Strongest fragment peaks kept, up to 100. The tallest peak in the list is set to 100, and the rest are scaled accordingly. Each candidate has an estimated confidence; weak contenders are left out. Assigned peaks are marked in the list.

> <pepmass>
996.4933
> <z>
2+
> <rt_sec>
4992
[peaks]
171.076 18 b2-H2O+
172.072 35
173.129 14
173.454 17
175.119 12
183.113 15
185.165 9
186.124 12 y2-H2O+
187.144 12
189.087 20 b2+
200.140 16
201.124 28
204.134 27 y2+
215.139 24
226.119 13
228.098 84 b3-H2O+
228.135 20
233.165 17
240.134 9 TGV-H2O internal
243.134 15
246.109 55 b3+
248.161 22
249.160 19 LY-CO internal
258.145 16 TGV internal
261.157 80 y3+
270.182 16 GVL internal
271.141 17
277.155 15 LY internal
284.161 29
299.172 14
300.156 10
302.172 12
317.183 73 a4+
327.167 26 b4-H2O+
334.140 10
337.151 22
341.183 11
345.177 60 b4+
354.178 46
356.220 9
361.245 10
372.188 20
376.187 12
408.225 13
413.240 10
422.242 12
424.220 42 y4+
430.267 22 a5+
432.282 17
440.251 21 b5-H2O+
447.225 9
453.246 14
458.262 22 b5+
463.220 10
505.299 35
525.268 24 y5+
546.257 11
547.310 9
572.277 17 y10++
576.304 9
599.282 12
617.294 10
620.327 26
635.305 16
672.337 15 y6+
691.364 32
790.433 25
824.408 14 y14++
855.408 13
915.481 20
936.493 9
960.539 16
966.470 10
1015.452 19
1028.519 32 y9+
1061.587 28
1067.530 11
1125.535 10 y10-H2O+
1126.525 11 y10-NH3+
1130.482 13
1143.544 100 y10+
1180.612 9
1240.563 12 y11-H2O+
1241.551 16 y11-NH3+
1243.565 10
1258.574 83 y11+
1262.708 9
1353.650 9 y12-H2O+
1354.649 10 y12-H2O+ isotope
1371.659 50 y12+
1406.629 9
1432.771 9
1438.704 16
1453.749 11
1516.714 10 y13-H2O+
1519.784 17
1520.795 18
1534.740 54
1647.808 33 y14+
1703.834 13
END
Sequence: STGVLYLN[Deamidated]DREAFTYGGK (confidence 99%)
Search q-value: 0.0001 | Protein match: Outer membrane autotransporter barrel domain protein (HMPREF0397_1639, D5REK4) | Location: 3202-3219 | Organism: Fusobacterium nucleatum | Measured neutral mass: 1990.972 Da | Stretches of unproven order: S1-T2, R10-A12, G17-K18

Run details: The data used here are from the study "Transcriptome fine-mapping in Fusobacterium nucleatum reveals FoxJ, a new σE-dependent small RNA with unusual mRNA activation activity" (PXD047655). This one is from Fusobacterium nucleatum subsp. nucleatum ATCC 23726. Recorded for this sample: strain: ATCC 23726; material: cells; genome: NZ_CP028109.1. Proteolytic enzyme: trypsin. The measurements used Orbitrap Fusion as the mass spectrometer and HCD for fragmentation.